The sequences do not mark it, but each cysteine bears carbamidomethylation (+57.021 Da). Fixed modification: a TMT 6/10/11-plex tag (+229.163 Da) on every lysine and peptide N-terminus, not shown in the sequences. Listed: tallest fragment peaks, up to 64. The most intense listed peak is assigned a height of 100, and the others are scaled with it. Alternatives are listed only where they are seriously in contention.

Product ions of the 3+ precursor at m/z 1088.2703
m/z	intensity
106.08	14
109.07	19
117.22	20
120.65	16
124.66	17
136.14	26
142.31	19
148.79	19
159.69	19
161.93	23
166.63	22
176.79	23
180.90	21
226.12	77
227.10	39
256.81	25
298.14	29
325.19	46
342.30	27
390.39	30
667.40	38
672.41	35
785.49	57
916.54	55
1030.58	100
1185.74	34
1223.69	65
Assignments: 667.40 = y3 +YQK | 1223.69 = y9 | 672.41 = b4 | 785.49 = b5 +L | 916.54 = b6 +M | 1030.58 = b7 +N | 298.14 = internal PEA | 325.19 = internal PQV
Plausible peptides:
1. TVLELMNPEAQLPQVFPFAAGLYQK - probable
PTMs: only the fixed ones | Formula: C147[13C]8H242N32[15N]2O40S | Error: +0.4 ppm | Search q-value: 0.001 | Protein: IQ motif containing GTPase activating protein 1 (IQGAP1, A0ABI7Y4J9) | Order not fixed by the main ion series: T1-E4, P8-F16, P17-L22, Y23-K25

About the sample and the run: The specimen is from Felis catus. Sample details: material: kidney medulla. Peptides were generated by digestion with trypsin. Source instrument: Orbitrap Fusion Lumos.